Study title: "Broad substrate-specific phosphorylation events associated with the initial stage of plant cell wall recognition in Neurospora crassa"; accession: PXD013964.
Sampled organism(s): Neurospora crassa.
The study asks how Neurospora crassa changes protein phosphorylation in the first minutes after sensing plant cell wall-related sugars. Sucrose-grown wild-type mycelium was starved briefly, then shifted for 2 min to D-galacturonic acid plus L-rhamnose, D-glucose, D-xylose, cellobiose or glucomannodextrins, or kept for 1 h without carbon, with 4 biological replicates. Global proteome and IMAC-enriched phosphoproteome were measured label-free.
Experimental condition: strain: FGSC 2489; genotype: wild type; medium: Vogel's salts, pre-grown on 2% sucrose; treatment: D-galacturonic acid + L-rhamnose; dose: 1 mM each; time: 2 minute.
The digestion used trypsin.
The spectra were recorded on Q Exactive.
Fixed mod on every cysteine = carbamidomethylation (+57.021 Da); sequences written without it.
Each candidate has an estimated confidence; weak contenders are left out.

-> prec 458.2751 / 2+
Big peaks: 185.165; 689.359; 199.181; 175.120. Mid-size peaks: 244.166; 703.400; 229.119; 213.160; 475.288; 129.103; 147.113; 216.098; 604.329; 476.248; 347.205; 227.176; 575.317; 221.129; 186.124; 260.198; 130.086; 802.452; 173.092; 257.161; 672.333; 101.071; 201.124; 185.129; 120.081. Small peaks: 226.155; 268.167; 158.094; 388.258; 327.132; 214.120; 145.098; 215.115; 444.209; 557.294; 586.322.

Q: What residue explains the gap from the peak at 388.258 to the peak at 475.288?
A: The gap comes to 87.030. The residue that fits is serine (S), residue mass 87.032.

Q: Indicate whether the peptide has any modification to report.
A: None to report.

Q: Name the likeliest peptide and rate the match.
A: LVVESQLK
Certainty: fairly high

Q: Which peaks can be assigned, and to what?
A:
a2 185.17
y6 703.40
b2 213.16
y4 475.29
y1-H2O 129.10
y1 147.11
y5 604.33
y2 260.20
y1-NH3 130.09
imm Q 101.07
y3 388.26
internal VESQ 444.21
y5-H2O 586.32

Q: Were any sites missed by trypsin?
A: There are none.

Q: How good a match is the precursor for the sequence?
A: The calculated m/z comes out at 458.2791, for an error of -8.8 ppm.